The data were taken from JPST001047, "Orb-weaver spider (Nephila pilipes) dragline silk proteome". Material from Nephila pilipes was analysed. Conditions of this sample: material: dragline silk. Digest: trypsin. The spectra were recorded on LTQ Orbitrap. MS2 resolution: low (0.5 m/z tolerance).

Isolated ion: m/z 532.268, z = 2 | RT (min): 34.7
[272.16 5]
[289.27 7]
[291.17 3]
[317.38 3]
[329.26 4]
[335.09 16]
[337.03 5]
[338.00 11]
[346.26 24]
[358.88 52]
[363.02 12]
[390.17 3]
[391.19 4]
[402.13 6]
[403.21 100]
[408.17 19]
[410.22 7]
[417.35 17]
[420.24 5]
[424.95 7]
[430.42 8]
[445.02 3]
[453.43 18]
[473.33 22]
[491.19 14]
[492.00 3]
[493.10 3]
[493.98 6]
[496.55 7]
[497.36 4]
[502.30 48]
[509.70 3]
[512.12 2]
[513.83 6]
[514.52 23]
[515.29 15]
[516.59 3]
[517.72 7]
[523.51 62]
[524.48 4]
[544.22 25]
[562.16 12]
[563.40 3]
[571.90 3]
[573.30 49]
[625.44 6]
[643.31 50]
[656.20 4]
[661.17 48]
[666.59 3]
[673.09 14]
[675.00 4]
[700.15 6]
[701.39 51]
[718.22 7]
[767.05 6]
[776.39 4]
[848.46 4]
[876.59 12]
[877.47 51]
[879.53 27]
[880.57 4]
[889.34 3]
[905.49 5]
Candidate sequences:
* ASGFGAAVGGNR (99%)
Molecular formula: C44H70N16O15
Matched intensity: 53%
Protein match: Major ampullate spidroin 3B variant 1 (MaSp3B1, A0A8X6QY90)
Taxon: Nephila pilipes
Precursor neutral mass: 1062.521 Da
Termini: one end was not made by the enzyme
Peaks accounted for:
[272.16 5] <y2-NH3>
[289.27 7] <y2>
[291.17 3] <none>
[317.38 3] <none>
[329.26 4] <none>
[335.09 16] <a4>
[337.03 5] <none>
[338.00 11] <none>
[346.26 24] <y3>
[358.88 52] <none>
[363.02 12] <b4>
[390.17 3] <none>
[391.19 4] <none>
[402.13 6] <b5-H2O>
[403.21 100] <y4>
[408.17 19] <none>
[410.22 7] <none>
[417.35 17] <none>
[420.24 5] <b5>
[424.95 7] <none>
[430.42 8] <none>
[445.02 3] <none>
[453.43 18] <y10^2>
[473.33 22] <none>
[491.19 14] <b6>
[492.00 3] <b6 13C>
[493.10 3] <none>
[493.98 6] <none>
[496.55 7] <none>
[497.36 4] <none>
[502.30 48] <y5>
[509.70 3] <none>
[512.12 2] <none>
[513.83 6] <none>
[514.52 23] <none>
[515.29 15] <none>
[516.59 3] <none>
[517.72 7] <none>
[523.51 62] <precursor-H2O^2>
[524.48 4] <none>
[544.22 25] <b7-H2O>
[562.16 12] <b7>
[563.40 3] <none>
[571.90 3] <none>
[573.30 49] <y6>
[625.44 6] <none>
[643.31 50] <b8-H2O>
[656.20 4] <none>
[661.17 48] <none>
[666.59 3] <none>
[673.09 14] <none>
[675.00 4] <none>
[700.15 6] <none>
[701.39 51] <y8>
[718.22 7] <none>
[767.05 6] <none>
[776.39 4] <none>
[848.46 4] <y9>
[876.59 12] <none>
[877.47 51] <none>
[879.53 27] <none>
[880.57 4] <none>
[889.34 3] <b11>
[905.49 5] <y10>